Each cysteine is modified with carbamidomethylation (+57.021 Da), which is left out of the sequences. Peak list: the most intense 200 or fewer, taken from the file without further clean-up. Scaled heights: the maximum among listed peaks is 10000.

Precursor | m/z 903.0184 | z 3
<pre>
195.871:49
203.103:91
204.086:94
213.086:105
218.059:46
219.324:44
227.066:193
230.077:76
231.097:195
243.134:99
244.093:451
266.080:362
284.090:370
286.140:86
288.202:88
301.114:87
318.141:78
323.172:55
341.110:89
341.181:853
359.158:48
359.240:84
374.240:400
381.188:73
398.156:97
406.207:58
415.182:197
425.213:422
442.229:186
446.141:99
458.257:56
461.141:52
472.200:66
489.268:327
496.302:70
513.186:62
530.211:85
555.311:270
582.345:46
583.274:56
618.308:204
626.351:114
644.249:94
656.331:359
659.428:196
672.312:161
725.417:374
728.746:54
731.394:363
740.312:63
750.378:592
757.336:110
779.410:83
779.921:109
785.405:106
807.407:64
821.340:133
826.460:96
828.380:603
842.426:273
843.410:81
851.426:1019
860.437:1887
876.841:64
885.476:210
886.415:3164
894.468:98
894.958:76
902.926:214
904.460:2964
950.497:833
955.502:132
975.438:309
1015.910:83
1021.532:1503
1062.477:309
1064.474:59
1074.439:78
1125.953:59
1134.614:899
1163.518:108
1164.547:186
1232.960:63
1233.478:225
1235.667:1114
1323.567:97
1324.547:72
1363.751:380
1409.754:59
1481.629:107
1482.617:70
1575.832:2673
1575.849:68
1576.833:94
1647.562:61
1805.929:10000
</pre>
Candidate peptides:
1) DQGCTDFNQCGTCTSFGDCHAIR [probable, 90%]
Modifications: only the fixed ones; Matched intensity: 9%; Bonds covered: 15 of 22; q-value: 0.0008; Taxon: Nematostella vectensis; Observed mass: 2706.033 Da
Ion assignments:
b2-NH3+	227.066
b2+	244.093
b3-NH3+	284.090
y2+	288.202
b3+	301.114
y3+	359.240
b4+	461.141
y4+	496.302
y5+	656.331
y14++	821.340
y7+	828.380
y15-NH3++	876.841
y8+	975.438
y17++	1015.910
y9+	1062.477
y10+	1163.518
y11+	1323.567
y13+	1481.629

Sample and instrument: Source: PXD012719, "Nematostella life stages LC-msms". The sample was sourced from Nematostella vectensis. The digest was prepared with trypsin. Measurements were performed with Q Exactive as the instrument. Processing: isotope clusters collapsed and converted to charge 1; other peaks left as measured.